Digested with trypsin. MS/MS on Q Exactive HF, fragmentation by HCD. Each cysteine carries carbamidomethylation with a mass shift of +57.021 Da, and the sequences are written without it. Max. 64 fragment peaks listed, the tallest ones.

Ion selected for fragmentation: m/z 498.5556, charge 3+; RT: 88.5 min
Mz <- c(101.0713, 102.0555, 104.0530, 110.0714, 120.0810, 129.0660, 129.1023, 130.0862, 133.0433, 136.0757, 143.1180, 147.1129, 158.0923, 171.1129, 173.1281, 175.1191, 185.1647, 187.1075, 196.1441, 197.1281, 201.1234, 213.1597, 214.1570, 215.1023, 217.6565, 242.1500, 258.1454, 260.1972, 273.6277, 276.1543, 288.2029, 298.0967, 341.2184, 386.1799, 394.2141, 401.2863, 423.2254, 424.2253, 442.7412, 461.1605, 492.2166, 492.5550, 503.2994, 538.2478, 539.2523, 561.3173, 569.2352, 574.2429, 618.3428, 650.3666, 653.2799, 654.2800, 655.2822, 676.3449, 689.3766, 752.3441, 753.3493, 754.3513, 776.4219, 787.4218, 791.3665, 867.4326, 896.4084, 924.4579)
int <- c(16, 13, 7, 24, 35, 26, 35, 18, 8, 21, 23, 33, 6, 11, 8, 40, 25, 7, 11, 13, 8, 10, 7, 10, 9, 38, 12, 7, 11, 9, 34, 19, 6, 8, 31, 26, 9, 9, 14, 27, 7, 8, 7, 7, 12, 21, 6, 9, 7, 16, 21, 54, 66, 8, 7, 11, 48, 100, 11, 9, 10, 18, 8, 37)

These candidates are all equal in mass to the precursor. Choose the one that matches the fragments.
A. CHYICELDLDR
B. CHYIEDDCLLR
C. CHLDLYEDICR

Candidate B, CHYIEDDCLLR. Looking at matched b and y ions, we get 4 for A, 9 for B and 2 for C.

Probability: 0.99
Peak labels:
| m/z | ion |
|---|---|
| 102.0555 | immonium E |
| 110.0714 | immonium H |
| 133.0433 | a1+ |
| 136.0757 | immonium Y |
| 158.0923 | y1-NH3+ |
| 175.1191 | y1+ |
| 288.2029 | y2+ |
| 298.0967 | b2+ |
| 401.2863 | y3+ |
| 461.1605 | b3+ |
| 492.5550 | p-H2O+++ |
| 561.3173 | y4+ |
| 574.2429 | b4+ |
| 676.3449 | y5+ |
| 791.3665 | y6+ |